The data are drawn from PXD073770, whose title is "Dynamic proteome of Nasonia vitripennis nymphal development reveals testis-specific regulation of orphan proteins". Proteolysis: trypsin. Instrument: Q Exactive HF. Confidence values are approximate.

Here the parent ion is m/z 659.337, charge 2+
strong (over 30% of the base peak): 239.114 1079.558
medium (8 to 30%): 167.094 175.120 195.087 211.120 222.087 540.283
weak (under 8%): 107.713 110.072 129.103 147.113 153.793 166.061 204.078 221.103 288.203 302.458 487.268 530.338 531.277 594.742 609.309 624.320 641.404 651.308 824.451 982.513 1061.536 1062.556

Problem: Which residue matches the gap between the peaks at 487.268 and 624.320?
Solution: With a residue mass of 137.059, histidine (H) matches the gap of 137.052.

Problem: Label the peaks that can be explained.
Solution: y1 +R (175.12); y4 +NPT (487.27); y5 +H (624.32); y7 +TV (824.45); y9 +SA (982.51); y10 +P (1079.56); y10^2 (540.28); b2 +TH (239.11); y10-18 (1061.54); y10-18^2 (531.28); b2-18 (221.10); a2 (211.12); immonium H (110.07)

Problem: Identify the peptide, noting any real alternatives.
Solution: THPSATVHNPTR (confidence 99%)

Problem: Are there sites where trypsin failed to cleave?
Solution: Count: 0.